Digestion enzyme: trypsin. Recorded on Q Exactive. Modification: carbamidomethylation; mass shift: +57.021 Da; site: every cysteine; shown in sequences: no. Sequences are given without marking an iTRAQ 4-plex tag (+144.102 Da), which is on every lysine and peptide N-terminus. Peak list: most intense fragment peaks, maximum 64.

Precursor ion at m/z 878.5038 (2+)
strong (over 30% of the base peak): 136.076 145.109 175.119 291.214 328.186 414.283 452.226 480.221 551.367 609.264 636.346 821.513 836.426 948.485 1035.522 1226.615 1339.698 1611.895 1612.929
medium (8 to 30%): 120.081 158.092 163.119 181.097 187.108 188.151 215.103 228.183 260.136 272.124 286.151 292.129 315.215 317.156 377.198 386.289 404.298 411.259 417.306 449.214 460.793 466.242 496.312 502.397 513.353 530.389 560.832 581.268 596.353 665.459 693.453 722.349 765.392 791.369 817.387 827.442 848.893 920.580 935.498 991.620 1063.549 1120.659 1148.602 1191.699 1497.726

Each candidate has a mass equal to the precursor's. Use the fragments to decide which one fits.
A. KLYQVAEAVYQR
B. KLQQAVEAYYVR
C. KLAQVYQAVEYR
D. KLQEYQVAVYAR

Option A, KLYQVAEAVYQR. Ion matches (b and y): 20 for A, 5 for B, 8 for C and 5 for D.

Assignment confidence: 0.99
Assignments: y1 (175.119); b4 (821.513); intact tag (145.109); y10 (1226.615); immonium Y (136.076); y5 (636.346); y7 (836.426); y11 (1339.698); b1 (417.306); y9 (1063.549); b3 (693.453); y8 (935.498); a3 (665.459); y2-NH3 (286.151); b7++ (560.832); b6++ (496.312); b7 (1120.659); b2 (530.389); b5 (920.580); b8 (1191.699); y3 (466.242); y1-NH3 (158.092); a2 (502.397); b6 (991.620); y3-NH3 (449.214); int(AEA) (272.124); b8++ (596.353); y6 (765.392)